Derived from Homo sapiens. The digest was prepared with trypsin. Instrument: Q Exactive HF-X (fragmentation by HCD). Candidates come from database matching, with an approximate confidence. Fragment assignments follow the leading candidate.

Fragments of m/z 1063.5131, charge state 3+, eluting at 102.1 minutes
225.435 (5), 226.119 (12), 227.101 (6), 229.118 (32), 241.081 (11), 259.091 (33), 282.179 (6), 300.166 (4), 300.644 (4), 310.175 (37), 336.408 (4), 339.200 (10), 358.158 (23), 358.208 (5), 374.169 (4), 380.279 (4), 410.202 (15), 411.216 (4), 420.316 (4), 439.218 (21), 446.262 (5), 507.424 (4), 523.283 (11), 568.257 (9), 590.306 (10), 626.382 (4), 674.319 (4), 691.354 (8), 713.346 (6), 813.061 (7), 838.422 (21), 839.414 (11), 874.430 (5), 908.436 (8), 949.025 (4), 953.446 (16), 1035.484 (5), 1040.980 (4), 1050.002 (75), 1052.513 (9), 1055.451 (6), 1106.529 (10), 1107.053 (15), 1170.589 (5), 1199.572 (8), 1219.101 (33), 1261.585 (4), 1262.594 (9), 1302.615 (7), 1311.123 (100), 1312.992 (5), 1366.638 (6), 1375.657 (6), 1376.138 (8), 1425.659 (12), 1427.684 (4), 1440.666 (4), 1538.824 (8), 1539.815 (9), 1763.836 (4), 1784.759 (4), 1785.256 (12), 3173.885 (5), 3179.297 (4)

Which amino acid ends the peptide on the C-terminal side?
R, arginine.

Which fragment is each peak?
590.31	y5
691.35	y6 +T
838.42	y7 +F
953.45	y8 +D
1052.51	y9 +V
1199.57	y10 +F
1425.66	y12 +PE
713.35	y12++
908.44	y15++ +RFS
1050.00	y18++ +PAD
1106.53	y19++ +L
1170.59	y20++ +Q
1219.10	y21++ +P
1262.59	y22++ +S
1311.12	y23++ +P
1375.66	y24++ +E
310.18	b3 +(pyro)-QVV
439.22	b4 +E
568.26	b5 +E
1763.84	b16
674.32	y6-NH3
1035.48	y9-NH3
1040.98	y18-H2O++
1302.62	y23-NH3++
1366.64	y24-H2O++
282.18	a3
226.12	internal PQ
227.10	internal EP
229.12	internal VE
241.08	internal EE-H2O
259.09	internal EE
339.20	internal PQL
358.16	internal VEE
374.17	internal PEF
410.20	internal PSPQ
523.28	internal PSPQL

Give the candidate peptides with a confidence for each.
- (pyro)-QVVEEPSPQLPADRFSPEFVDFTAQCLR, probability 99%

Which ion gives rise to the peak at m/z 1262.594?
m/z 1262.594: y22++, the last 22 residues (SPQLPADRFSPEFVDFTAQCLR), charge 2+.